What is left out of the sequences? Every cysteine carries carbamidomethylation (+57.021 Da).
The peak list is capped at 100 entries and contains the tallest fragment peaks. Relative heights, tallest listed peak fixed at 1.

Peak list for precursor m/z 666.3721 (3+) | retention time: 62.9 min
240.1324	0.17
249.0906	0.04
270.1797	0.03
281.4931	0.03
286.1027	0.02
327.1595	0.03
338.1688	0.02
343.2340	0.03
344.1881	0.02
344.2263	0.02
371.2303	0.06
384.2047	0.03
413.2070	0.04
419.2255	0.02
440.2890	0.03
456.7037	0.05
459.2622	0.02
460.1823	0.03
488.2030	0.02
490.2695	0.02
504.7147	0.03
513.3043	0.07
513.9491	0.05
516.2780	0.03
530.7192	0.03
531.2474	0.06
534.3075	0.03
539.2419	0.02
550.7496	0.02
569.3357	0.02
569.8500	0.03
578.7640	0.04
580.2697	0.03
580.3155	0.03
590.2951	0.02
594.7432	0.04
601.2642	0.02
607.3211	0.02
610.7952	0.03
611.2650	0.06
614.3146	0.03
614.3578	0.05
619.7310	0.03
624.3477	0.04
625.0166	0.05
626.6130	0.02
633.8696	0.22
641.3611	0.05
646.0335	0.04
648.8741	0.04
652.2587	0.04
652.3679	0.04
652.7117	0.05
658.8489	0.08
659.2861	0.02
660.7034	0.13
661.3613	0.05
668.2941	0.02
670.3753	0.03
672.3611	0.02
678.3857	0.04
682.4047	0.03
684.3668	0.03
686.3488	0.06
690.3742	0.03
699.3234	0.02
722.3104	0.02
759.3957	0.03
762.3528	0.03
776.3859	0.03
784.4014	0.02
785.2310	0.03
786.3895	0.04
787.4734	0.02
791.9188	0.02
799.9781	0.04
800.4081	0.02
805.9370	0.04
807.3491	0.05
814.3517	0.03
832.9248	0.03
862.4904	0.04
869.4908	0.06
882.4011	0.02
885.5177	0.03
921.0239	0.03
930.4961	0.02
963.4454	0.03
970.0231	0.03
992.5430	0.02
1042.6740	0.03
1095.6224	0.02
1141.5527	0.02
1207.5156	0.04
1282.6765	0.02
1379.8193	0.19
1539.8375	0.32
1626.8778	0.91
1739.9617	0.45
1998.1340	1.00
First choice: GTVISCIELRPGQGAVIAR
Probability: 0.40
Fragment annotation: 240.1324 b3-18 | 343.2340 a4 | 371.2303 b4 | 633.8696 y12(2+) | 660.7034 parent-17(3+) | 1379.8193 y13 | 1539.8375 y14 | 1626.8778 y15 | 1739.9617 y16

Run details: Sample origin: Flavobacterium johnsoniae. Experimental condition: medium: CYE medium. Proteins were subjected to digestion with trypsin. The data come from timsTOF Pro.